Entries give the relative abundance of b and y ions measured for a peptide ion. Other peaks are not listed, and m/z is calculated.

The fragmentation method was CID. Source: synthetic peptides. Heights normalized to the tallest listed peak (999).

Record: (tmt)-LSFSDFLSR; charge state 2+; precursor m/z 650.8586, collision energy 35
343.254	100	b1
375.235	10	y3
430.286	60	b2
522.303	939	y4
577.355	60	b3
664.387	30	b4
724.362	60	y6
779.414	999	b5
871.431	60	y7
926.482	140	b6
958.463	210	y8
1039.566	110	b7
1126.598	80	b8

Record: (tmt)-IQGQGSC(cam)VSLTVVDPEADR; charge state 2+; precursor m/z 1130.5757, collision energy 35
343.254	20	b1
361.183	50	y3
471.313	40	b2
490.226	10	y4
528.334	20	b3
587.278	999	y5
656.393	50	b4
702.305	40	y6
713.414	20	b5
800.446	30	b6
801.374	40	y7
900.442	50	y8
959.452	20	y18(2+)
960.477	60	b7
1001.490	70	y9
1059.545	100	b8
1114.574	30	y10
1146.578	50	b9
1201.606	60	y11
1259.661	80	b10
1300.674	20	y12
1360.709	80	b11
1459.778	60	b12
1460.705	50	y13
1547.737	20	y14
1558.846	100	b13
1604.758	40	y15
1673.873	979	b14
1789.839	40	y17
1899.968	20	b16
1917.897	20	y18

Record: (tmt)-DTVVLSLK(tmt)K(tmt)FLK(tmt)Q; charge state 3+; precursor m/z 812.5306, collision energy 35
345.197	276	b1
446.245	172	b2
504.334	310	y2
545.313	379	b3
561.376	138	y5(2+)
617.418	276	y3
644.382	413	b4
657.924	379	b8(2+)
740.005	586	y6(2+)
757.466	379	b5
764.487	999	y4
796.547	138	y7(2+)
836.552	482	b9(2+)
840.063	551	y8(2+)
844.498	138	b6
896.605	792	y9(2+)
910.087	413	b10(2+)
946.139	827	y10(2+)
957.582	69	b7
966.629	482	b11(2+)
995.673	344	y11(2+)
1046.197	861	y12(2+)
1121.745	276	y5
1145.258	69	b12(2+)
1314.840	207	b8
1479.003	34	y6

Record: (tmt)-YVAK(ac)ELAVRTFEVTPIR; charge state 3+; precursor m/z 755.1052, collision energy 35
357.711	30	y6(2+)
385.256	70	y3
393.234	80	b1
431.747	80	b5(2+)
486.303	110	y4
488.289	110	b6(2+)
492.302	10	b2
523.808	140	b7(2+)
563.339	20	b3
573.342	20	b8(2+)
585.372	400	y5
609.354	180	y10(2+)
651.393	90	b9(2+)
701.916	999	b10(2+)
714.414	110	y6
733.445	370	b4
765.936	60	y13(2+)
775.451	200	b11(2+)
839.972	669	b12(2+)
850.988	70	y14(2+)
861.483	130	y7
862.487	460	b5
886.507	150	y15(2+)
889.506	440	b13(2+)
936.041	120	y16(2+)
940.030	390	b14(2+)
962.531	30	y8
975.571	130	b6
1045.098	110	b16(2+)
1046.608	200	b7
1145.677	110	b8
1217.700	10	y10
1288.737	20	y11
1549.894	20	b11
1778.005	30	b13